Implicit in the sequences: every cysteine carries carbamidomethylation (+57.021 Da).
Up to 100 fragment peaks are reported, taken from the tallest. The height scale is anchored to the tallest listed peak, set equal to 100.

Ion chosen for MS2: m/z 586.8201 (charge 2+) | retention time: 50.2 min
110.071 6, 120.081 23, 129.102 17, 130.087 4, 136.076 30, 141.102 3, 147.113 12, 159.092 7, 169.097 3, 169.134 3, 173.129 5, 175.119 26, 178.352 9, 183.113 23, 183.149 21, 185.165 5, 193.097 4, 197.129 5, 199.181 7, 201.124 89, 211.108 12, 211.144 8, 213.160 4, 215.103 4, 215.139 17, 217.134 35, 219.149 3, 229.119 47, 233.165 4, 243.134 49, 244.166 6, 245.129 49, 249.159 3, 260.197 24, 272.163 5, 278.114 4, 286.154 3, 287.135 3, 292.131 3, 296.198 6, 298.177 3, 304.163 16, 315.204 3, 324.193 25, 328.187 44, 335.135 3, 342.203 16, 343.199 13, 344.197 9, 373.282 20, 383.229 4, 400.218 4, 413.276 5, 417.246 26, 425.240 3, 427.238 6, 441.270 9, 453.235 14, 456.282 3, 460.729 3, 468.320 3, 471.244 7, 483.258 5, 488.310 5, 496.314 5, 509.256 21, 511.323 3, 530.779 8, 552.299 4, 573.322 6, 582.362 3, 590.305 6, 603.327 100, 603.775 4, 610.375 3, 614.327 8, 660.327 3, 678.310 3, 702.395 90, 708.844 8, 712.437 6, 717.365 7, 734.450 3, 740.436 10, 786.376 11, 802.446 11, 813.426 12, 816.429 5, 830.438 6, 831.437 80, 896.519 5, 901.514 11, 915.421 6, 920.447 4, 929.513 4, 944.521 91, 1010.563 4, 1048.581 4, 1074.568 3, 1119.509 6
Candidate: EVLEVWLER
Confidence: 99%
Calculated mass: 1171.6237 Da
Error: +1.6 ppm
Cleavages seen: 7 of 8
Precursor neutral mass: 1171.626 Da
Stretches of unproven order: E1-V2
Assigned peaks:
- Imm-W, 159.092
- y1, 175.119
- internal-VL-CO, 185.165
- a2, 201.124
- b2-H2O, 211.108
- internal-VL, 213.160
- internal-LE-CO, 215.139
- b2, 229.119
- internal-LE, 243.134
- y2-H2O, 286.154
- y2-NH3, 287.135
- y2, 304.163
- b3-H2O, 324.193
- b3, 342.203
- y3-NH3, 400.218
- y3, 417.246
- internal-VLEV, 441.270
- b4-H2O, 453.235
- b4, 471.244
- b5-H2O, 552.299
- y4, 603.327
- y5, 702.395
- y6-H2O, 813.426
- y6, 831.437
- y7, 944.521

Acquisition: The sample was sourced from Arabidopsis thaliana. Cleaved with trypsin. Fragmentation was carried out by HCD, with Orbitrap Fusion Lumos as the instrument.